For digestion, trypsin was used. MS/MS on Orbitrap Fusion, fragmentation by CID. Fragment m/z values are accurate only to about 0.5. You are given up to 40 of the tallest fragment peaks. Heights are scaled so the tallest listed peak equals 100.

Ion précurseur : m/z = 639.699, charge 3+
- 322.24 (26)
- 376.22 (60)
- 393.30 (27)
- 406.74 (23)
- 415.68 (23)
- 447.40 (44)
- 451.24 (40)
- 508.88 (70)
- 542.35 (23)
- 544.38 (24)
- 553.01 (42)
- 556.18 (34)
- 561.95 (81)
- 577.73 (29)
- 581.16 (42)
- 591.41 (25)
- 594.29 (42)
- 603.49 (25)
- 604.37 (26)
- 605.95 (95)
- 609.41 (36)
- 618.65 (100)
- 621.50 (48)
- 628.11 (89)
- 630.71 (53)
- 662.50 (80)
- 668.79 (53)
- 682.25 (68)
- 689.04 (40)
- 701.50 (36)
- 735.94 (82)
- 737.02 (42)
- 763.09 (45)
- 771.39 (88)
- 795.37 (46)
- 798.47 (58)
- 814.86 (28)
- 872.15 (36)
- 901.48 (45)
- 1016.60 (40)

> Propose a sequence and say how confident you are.
(tmt)-VIPELNGK(ac)LTGMAFR
Estimated probability: 0.99
Also possible: nothing close

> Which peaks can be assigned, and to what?
322.24 is y2, 393.30 is y3, 561.95 is b8++, 581.16 is y5, 618.65 is b9++, 668.79 is b10++, 682.25 is y6, 763.09 is b12++, 795.37 is y7, 798.47 is b13++, 872.15 is b14++

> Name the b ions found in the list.
b8, b9, b10, b12, b13 and b14.

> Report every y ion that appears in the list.
y2, y3, y5, y6 and y7.

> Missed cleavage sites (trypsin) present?
Zero missed sites.

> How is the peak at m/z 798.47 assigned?
Ion b13++ is the peak at m/z 798.47: the first 13 residues (VIPELNGKLTGMA), charge 2+.